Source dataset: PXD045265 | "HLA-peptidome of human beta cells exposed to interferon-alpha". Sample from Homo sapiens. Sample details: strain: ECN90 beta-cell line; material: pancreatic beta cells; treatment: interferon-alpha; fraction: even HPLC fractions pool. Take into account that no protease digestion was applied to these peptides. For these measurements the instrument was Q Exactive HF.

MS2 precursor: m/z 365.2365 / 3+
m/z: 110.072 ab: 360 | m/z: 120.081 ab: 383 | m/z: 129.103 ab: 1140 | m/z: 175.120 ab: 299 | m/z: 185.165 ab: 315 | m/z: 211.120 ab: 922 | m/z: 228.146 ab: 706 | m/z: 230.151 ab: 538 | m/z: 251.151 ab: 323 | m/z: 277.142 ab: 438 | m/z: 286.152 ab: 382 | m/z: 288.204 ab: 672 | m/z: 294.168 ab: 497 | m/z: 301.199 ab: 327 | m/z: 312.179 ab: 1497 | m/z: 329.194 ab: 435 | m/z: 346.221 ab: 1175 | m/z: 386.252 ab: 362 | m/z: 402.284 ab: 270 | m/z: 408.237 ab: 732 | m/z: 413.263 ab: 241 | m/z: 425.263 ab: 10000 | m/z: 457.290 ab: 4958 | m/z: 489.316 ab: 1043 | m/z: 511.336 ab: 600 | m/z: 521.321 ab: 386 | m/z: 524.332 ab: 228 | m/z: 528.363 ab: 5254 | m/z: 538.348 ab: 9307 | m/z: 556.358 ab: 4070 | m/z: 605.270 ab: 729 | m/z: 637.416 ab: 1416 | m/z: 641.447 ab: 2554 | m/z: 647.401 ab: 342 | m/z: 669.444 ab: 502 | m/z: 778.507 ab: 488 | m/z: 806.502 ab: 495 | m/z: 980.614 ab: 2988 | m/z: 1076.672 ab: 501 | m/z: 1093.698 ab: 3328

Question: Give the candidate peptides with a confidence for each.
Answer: ARTKVIHRL
Confidence: 99%
Runners-up: nothing close

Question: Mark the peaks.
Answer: 110.07 = immonium H; 211.12 = b2-17; 228.15 = b2; 230.15 = int(TK); 251.15 = int(IH); 288.20 = y2; 294.17 = int(HR); 301.20 = a3; 329.19 = b3; 386.25 = int(RTK); 408.24 = y3-17; 425.26 = y3; 457.29 = b4; 521.32 = y4-17; 528.36 = a5; 538.35 = y4; 556.36 = b5; 637.42 = y5; 641.45 = a6; 669.44 = b6; 778.51 = a7; 806.50 = b7; 1093.70 = parent

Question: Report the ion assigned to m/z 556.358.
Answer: The peak at m/z 556.358 is b5: the first 5 residues (ARTKV), charge 1+.

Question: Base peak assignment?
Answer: Peak m/z 425.263 -> y3: the last 3 residues (HRL), charge 1+.

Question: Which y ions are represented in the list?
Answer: y2, y3, y4 and y5.

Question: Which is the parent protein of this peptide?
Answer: Aromatic-L-amino-acid decarboxylase (DDC, P20711), residues 159 to 167.